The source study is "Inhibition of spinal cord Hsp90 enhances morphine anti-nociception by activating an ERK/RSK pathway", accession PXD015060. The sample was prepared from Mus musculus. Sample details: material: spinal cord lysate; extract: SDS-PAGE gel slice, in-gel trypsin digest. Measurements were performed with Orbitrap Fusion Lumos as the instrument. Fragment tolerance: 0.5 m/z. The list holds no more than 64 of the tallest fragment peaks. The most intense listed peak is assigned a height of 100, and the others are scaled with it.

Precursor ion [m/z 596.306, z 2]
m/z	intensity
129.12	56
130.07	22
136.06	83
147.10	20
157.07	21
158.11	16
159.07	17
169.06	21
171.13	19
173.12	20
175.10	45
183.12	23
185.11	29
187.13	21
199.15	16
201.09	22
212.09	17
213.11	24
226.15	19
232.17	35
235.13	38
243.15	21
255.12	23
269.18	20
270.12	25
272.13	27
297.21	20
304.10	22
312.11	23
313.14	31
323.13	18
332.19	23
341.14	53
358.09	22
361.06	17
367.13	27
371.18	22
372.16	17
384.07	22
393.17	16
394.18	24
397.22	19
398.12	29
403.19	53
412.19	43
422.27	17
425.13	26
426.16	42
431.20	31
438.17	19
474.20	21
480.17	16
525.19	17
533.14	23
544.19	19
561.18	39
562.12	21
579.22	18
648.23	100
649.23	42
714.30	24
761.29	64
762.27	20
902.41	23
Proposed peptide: [-17.0265]-QGYVLSSIEGR (firm)
Modifications: ammonia loss on the N-terminus
Calculated mass: 1190.5932 Da
Intensity explained: 37%
Taxon: Mus musculus
Measured neutral mass: 1190.597 Da
Residues whose order the peaks leave open: Q1-G2
What each peak is:
mz,ion
136.06,Y immonium
157.07,y1-H2O
169.06,b2
175.10,y1
232.17,y2
304.10,a3
332.19,b3
361.06,y3
403.19,a4
431.20,b4
474.20,y4
544.19,b5
561.18,y5
648.23,y6
649.23,y6 13C
761.29,y7
762.27,y7 13C